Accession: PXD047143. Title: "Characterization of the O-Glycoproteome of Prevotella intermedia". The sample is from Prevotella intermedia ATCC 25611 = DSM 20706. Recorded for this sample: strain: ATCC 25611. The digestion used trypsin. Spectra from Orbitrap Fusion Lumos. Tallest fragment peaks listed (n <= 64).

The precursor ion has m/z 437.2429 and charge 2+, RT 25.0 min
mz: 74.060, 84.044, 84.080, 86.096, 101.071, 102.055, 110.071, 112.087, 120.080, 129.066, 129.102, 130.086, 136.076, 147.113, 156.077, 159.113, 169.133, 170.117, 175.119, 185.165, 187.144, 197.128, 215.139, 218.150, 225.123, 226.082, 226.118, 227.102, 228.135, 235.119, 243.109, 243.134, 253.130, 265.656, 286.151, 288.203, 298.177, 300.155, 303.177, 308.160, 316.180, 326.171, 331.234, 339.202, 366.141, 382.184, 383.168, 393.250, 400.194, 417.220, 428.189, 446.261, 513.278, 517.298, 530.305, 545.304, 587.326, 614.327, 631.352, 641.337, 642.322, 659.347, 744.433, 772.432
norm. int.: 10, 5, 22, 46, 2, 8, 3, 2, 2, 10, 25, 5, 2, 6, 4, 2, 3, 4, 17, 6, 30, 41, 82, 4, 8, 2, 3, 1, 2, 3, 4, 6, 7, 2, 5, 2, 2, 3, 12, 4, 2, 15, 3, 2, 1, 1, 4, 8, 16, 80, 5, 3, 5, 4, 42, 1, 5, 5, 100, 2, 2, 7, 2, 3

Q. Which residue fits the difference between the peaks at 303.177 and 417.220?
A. Between the peaks lies a gap of 114.043, matching asparagine (N), for which the residue mass is 114.043.

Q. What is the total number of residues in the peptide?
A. It has 7 residues.

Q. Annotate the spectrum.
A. 175.119 is y1, 303.177 is y2, 417.220 is y3, 530.305 is y4, 265.656 is y4++, 631.352 is y5, 316.180 is y5++, 744.433 is y6, 243.134 is b2, 286.151 is y2-NH3, 400.194 is y3-NH3, 513.278 is y4-NH3, 614.327 is y5-NH3, 225.123 is b2-H2O, 326.171 is b3-H2O, 102.055 is a1, 215.139 is a2, 228.135 is int LN, 243.109 is int NQ, 74.060 is immonium T, 84.044 is immonium E-H2O, 86.096 is immonium L/I, 101.071 is immonium Q, 112.087 is immonium R-NH3

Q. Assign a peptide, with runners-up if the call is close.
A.
* EITLNQR 0.99

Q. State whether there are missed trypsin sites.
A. None present.